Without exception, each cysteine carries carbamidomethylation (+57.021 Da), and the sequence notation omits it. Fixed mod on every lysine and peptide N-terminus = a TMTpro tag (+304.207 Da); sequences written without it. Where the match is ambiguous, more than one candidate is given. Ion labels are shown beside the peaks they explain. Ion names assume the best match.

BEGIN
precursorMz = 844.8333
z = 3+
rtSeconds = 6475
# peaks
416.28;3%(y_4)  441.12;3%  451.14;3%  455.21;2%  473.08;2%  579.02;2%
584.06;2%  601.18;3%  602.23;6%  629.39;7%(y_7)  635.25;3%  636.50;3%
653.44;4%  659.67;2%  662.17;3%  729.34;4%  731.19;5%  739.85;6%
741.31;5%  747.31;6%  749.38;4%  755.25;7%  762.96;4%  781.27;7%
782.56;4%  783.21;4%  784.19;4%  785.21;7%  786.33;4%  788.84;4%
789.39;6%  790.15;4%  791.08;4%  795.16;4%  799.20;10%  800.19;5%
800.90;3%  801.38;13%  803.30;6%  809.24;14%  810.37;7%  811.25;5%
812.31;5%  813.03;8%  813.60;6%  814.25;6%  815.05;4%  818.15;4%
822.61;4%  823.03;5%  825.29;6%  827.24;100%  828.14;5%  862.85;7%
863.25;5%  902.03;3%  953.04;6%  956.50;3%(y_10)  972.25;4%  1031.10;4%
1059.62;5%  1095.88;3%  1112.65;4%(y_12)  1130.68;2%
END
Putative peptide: QALAVGGYLGSVGVIITGVGAAVR
Match probability: 90%
Mods: only the fixed ones; Precursor error: +0.8 ppm; Intensity explained: 4%; Bonds covered: 4 of 23; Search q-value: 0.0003; Organism: Streptomyces formicae; Stretches of unproven order: Q1-V12, G13-V14, I15-T17, G18-G20, A21-R24

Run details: Organism(s): Streptomyces formicae. Conditions of this sample: material: whole-cell biomass; medium: SFM agar; time: 5 days growth. Proteins were proteolysed with trypsin. For these measurements the instrument was Orbitrap Eclipse and fragmentation was done by CID. Fragment m/z values are accurate only to about 0.5.